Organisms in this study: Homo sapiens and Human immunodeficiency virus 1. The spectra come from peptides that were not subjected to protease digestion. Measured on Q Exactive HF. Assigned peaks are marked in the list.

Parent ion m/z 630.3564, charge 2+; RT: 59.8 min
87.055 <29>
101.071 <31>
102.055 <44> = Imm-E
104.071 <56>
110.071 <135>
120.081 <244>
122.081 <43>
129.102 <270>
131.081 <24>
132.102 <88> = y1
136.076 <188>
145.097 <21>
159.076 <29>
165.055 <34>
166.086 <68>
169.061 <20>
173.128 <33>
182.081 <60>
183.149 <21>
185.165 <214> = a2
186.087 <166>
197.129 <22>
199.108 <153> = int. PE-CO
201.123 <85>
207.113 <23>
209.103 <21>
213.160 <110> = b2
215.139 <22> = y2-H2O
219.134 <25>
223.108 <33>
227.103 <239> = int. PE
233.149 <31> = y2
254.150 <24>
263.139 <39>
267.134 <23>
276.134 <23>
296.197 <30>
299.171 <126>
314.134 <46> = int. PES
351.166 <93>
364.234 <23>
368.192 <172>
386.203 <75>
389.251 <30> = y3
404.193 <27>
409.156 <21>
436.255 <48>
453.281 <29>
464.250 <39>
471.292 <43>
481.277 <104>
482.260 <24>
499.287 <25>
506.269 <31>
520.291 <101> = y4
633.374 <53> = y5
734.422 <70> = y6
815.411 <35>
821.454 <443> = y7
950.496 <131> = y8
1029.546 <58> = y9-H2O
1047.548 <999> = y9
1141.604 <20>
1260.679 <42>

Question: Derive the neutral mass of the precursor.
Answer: Taking the proton mass 1.00728 off the m/z and then multiplying by 2 gives 1258.698 Da.

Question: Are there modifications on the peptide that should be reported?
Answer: No, there is none to report.

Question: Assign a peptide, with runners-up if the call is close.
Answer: VIPESTIMRTL
Certainty: confident, 99%
Other possibilities: none close